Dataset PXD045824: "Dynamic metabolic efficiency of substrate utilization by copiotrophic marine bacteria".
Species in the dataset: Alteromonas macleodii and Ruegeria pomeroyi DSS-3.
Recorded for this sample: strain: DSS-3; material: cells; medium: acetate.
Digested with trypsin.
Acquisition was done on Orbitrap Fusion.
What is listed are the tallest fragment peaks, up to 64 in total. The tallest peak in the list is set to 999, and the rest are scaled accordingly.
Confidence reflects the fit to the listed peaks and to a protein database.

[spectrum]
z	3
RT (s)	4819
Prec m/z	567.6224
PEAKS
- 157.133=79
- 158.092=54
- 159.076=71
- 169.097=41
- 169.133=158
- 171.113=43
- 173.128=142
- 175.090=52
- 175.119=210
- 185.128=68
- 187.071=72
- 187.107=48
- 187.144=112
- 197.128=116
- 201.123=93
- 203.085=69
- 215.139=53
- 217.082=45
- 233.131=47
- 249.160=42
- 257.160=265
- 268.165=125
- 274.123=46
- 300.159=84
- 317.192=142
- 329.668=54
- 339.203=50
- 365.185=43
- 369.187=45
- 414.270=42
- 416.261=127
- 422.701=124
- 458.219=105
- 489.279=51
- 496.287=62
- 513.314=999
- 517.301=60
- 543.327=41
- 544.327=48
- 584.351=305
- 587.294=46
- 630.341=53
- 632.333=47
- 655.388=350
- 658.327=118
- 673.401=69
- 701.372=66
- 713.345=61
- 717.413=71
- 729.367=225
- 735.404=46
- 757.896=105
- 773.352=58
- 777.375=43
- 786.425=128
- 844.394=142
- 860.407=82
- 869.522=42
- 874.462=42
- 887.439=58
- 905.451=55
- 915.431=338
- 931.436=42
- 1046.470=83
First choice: ADPDRFAAAMAAPVAAR, high, 99%
Modified residues: none
Calculated monoisotopic mass: 1699.8464 Da
Error: -0.6 ppm
Bond coverage: 10 of 16
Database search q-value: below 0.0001
Taxon: Ruegeria pomeroyi
Precursor neutral mass: 1699.845 Da
Residues the ladder does not order: A1-D2, P3-A7
Assigned peaks:
m/z 175.119: y1+
m/z 317.192: y3+
m/z 416.261: y4+
m/z 513.314: y5+
m/z 257.160: y5++
m/z 584.351: y6+
m/z 655.388: y7+
m/z 786.425: y8+
m/z 757.896: y15++
m/z 187.071: b2+
m/z 773.352: b7+
m/z 844.394: b8+
m/z 422.701: b8++
m/z 915.431: b9+
m/z 458.219: b9++
m/z 1046.470: b10+
m/z 158.092: y1-NH3+
m/z 496.287: y5-NH3+
m/z 159.076: a2+
m/z 887.439: a9+
m/z 169.097: internal-AP
m/z 169.133: internal-PV-CO
m/z 171.113: internal-VA
m/z 175.090: internal-AM-CO
m/z 197.128: internal-PV
m/z 203.085: internal-AM
m/z 268.165: internal-APV
m/z 274.123: internal-AAM
m/z 339.203: internal-AAPV
m/z 369.187: internal-PDR
m/z 587.294: internal-PDRFA
m/z 658.327: internal-PDRFAA